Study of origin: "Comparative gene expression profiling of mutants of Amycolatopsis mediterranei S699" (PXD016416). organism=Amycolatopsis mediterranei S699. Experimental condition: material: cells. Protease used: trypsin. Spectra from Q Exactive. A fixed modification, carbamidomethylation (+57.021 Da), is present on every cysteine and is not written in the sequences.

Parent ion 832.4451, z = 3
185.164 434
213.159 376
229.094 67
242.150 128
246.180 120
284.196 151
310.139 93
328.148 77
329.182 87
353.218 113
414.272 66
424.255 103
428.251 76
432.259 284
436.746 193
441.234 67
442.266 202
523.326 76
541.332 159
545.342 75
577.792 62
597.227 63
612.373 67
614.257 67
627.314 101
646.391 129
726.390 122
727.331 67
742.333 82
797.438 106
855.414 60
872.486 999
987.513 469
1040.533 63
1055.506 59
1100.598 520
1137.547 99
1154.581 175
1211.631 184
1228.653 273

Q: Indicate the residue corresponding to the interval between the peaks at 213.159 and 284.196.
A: The gap equals 71.037 and corresponds to alanine (A), which has a residue mass of 71.037.

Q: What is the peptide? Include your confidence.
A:
* VLASAVANAENNLQLDPETLWVK (prob. 99%)

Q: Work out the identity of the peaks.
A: a2 = 185.16, b2 = 213.16, internal NN = 229.09, internal LQ = 242.15, y2 = 246.18, b3 = 284.20, internal PET-H2O = 310.14, internal PET = 328.15, internal ASAV = 329.18, b4-H2O = 353.22, a5 = 414.27, b5-H2O = 424.26, y3 = 432.26, y7++ = 436.75, internal PETL = 441.23, b5 = 442.27, b6-H2O = 523.33, b6 = 541.33, y4 = 545.34, b7 = 612.37, internal PETLW = 627.31, y5 = 646.39, y7 = 872.49, y8 = 987.51, b11 = 1040.53, y9 = 1100.60, b12-NH3 = 1137.55, b12 = 1154.58, y10-NH3 = 1211.63, y10 = 1228.65